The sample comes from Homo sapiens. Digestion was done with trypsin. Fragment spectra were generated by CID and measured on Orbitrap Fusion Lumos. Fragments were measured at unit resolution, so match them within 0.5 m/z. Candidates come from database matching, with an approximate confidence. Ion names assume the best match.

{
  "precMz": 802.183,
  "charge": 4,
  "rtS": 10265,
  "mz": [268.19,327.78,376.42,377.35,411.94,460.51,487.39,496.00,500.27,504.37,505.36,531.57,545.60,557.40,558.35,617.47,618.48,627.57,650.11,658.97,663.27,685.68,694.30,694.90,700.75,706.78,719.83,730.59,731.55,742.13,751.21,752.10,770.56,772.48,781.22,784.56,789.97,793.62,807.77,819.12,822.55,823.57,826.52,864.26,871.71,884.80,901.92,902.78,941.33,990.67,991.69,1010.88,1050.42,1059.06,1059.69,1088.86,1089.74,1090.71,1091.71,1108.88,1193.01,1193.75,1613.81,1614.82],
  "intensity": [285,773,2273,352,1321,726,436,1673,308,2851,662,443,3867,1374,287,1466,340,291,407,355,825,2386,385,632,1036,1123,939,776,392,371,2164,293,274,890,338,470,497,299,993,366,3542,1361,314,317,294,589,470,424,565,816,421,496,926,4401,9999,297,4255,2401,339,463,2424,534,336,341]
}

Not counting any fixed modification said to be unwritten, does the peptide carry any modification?
The answer is yes: a TMT 6/10/11-plex tag on the N-terminus, carbamidomethylation on C19 and a TMT 6/10/11-plex tag on K27.

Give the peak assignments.
y1 +K(tmt) (376.42), y2 +Q (504.37), y3 +L (617.47), y4 +L (730.59), y16++ (1010.88), y17++ +P (1059.06), y18++ +V (1108.88), y20++ +PA (1193.01), b3 +(tmt)-AAQ (500.27), b4 +G (557.40), b7 +PPA (822.55), b7++ (411.94), b9 +PA (990.67), b9++ (496.00), b10 +V (1089.74), b10++ (545.60), b15 (1613.81), b15++ (807.77), b20++ (1088.86), y2-NH3 (487.39), y5-NH3 (784.56), y17-H2O++ or y17-NH3++ (1050.42), y1 isotope (377.35), y2 isotope (505.36), b4 isotope (558.35), y3 isotope (618.48), y4 isotope (731.55), b7 isotope (823.57), b9 isotope (991.69), b10 isotope (1090.71), b15 isotope (1614.82)

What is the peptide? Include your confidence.
1) (tmt)-AAQGPPAPAVPPNTDVMAC(cam)TQTALLQK(tmt) | almost certain, 99%

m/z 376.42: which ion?
m/z 376.42 is assigned as y1, that is, the last residue (K), charge 1+.

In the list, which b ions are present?
b3, b4, b7, b9, b10, b15 and b20.